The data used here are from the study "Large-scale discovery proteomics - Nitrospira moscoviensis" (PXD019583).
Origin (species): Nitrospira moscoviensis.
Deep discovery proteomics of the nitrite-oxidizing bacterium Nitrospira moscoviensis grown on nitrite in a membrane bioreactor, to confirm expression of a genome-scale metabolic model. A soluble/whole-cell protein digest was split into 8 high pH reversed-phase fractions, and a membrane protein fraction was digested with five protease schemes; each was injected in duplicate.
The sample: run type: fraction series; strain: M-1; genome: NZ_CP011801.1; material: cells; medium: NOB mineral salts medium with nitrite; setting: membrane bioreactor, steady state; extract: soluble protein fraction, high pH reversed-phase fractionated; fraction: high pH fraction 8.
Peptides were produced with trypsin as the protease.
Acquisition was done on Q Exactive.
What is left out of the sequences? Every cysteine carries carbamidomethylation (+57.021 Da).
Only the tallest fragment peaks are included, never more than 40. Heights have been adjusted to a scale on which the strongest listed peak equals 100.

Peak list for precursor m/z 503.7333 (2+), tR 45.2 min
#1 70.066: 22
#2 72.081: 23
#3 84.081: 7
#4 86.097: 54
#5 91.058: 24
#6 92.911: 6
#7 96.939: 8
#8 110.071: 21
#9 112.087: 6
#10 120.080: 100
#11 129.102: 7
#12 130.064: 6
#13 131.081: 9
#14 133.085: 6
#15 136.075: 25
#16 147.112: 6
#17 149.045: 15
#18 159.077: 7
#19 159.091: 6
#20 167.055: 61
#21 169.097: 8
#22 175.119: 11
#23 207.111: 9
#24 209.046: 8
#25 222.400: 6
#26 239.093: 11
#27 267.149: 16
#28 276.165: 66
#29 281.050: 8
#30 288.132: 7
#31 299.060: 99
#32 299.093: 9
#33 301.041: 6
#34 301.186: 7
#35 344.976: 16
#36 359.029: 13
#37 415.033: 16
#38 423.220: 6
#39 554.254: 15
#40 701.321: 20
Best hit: ASFFYDTR - 99%
Modifications: none; Formula: C47H63N11O14; Error: -3.5 ppm; Explained intensity: 34%; Bonds covered: 5 of 7; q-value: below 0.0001; Taxon: Nitrospira moscoviensis; Precursor neutral mass: 1005.452 Da; Residues the ladder does not order: A1-S2, Y5-D6
Marked peaks: imm R-NH3 (112.087); imm F (120.080); a2+ (131.081); imm Y (136.075); b2+ (159.077); y1+ (175.119); y2+ (276.165); b3-H2O+ (288.132); y4+ (554.254); y5+ (701.321)